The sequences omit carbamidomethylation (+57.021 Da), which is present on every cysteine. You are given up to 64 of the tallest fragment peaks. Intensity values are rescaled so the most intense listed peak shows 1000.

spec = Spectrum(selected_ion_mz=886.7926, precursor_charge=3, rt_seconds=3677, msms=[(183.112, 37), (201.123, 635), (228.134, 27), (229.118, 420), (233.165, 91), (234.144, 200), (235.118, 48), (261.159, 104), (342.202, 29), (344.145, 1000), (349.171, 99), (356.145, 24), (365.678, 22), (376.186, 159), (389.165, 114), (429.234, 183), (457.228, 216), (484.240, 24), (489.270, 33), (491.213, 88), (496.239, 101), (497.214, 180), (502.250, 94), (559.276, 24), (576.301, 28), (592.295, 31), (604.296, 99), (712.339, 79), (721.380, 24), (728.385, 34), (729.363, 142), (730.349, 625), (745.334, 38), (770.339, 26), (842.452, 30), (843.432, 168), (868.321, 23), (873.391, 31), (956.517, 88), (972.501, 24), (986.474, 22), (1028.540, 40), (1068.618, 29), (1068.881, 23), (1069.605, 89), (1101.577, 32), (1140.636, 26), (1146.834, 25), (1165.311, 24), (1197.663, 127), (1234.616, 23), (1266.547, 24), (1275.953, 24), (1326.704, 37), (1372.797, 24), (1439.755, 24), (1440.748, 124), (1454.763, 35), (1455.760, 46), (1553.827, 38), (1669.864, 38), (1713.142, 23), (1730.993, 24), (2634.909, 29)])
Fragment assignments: y2 +SK (234.14) | y3 +N[Deamidated] (349.17) | y4 +F (496.24) | y6 +PH (730.35) | y6²⁺ (365.68) | y7 +L (843.43) | y8 +L (956.52) | y9 +L (1069.61) | y10 +A (1140.64) | y11 +G (1197.66) | y12 +E (1326.70) | y13 +N (1440.75) | y14 +I (1553.83) | y20²⁺ (1101.58) | b2 +DL (229.12) | b3 +D (344.15) | b4 +I (457.23) | b5 +F (604.30) | y6-H2O (712.34) | b9-H2O (972.50) | a2 (201.12) | a4 (429.23) | a5 (576.30) | int IN (228.13) | int IF-CO (233.17) | int PH (235.12) | int IF (261.16) | int LDI (342.20) | int DIF (376.19) | int SSVD (389.17) | int LDIF (489.27) | int PHFN[Deamidated] (497.21)
Best match: DLDIFLSSVDINEGALLLPHFN[Deamidated]SK [99%]
Modified residues: deamidation on N22
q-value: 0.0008
Measured neutral mass: 2657.356 Da

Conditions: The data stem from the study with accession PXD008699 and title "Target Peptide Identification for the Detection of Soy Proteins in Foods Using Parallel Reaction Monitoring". The sample analysed here came from Glycine max. Soy ingredients extracted in 50 mM Tris-HCl pH 8.6 with 6 M urea, 20 mM DTT, 1% PVPP; in-solution trypsin digestion, C18 spin column cleanup; LC-MS/MS top 10 data-dependent acquisition on Q Exactive Plus Orbitrap. The sample: material: seed (soy ingredient); extract: Tris-HCl urea DTT PVPP buffer, tryptic digest. Protease for the digest: trypsin. The spectra were recorded with HCD fragmentation.